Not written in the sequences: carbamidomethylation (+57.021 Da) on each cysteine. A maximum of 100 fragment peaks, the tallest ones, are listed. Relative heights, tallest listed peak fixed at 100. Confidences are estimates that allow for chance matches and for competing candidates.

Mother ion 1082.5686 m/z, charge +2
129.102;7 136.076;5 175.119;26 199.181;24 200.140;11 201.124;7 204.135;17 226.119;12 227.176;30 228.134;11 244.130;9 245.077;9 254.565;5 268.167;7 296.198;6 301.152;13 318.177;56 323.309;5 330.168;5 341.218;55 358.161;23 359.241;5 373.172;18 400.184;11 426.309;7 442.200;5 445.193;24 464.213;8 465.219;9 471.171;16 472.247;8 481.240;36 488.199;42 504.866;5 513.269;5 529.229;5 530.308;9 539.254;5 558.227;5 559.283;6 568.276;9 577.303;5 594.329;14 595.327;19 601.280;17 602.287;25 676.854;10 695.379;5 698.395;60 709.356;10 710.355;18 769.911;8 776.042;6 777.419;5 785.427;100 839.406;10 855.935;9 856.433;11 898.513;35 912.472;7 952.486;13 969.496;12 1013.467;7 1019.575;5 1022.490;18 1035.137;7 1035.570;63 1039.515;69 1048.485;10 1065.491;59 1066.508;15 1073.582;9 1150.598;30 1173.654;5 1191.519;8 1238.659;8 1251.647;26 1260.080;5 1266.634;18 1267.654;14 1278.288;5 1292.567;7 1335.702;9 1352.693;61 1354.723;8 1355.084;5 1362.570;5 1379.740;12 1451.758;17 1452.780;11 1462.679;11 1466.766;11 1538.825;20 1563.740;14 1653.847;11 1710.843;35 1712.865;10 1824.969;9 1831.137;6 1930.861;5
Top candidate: LLNLGDSVTTDHISPAGNIAR (99%)
Modified residues: none
Molecular formula: C92H154N28O32
Precursor mass error: -2.7 ppm
Matched intensity: 43%
Protein's organism: Homo sapiens
Observed mass: 2163.123 Da
Annotation: y(1) (175.12); y(3) (359.24); y(5) (530.31); y(7) (698.40); y(8) (785.43); y(9) (898.51); y(10) (1035.57); y(11) (1150.60); y(12) (1251.65); y(13) (1352.69); y(13)++ (676.85); y(14) (1451.76); y(17) (1710.84); y(18)++ (912.47); y(19)++ (969.50); b(2) (227.18); b(3) (341.22); b(12) (1266.63); b(7)-H2O (695.38); a(2) (199.18); int(LN-CO) (200.14); int(VT) (201.12); int(PAG) (226.12); int(LN) (228.13); int(LGDS) (373.17); int(NLGD) (400.18)

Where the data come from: This sample is of Homo sapiens origin. The sample: clinical group: histologically normal; time: adult; material: monocytes; extract: basic reversed-phase peptide fractionation; method: basic reversed-phase fractionation, LTQ Orbitrap Elite; fraction: 17. The peptide ions were fragmented by HCD.